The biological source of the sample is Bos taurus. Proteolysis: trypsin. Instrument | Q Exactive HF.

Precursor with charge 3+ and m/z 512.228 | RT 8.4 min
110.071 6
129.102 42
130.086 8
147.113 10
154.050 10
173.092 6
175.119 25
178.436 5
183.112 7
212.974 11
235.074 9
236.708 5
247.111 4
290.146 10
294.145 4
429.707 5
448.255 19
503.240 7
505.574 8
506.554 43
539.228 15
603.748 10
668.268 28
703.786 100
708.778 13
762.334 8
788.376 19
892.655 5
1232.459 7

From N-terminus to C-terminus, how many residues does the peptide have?
Length: 12 residues.

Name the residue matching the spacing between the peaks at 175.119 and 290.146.
The residue matching the gap of 115.027 is aspartate (D), residue mass 115.027.

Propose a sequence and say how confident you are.
  KAEEERDEEEDR (99%)

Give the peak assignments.
y1	175.12
y2	290.15
y8^2	539.23
y9^2	603.75
y10^2	668.27
y11^2	703.79
b7^2	429.71
b2-NH3	183.11
precursor-NH3^3	506.55

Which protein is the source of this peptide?
Protein 4.1 (EPB41L3, E1B7S3), residues 475 to 486.

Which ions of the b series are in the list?
b7.

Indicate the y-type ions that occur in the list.
y1, y2, y8, y9, y10 and y11.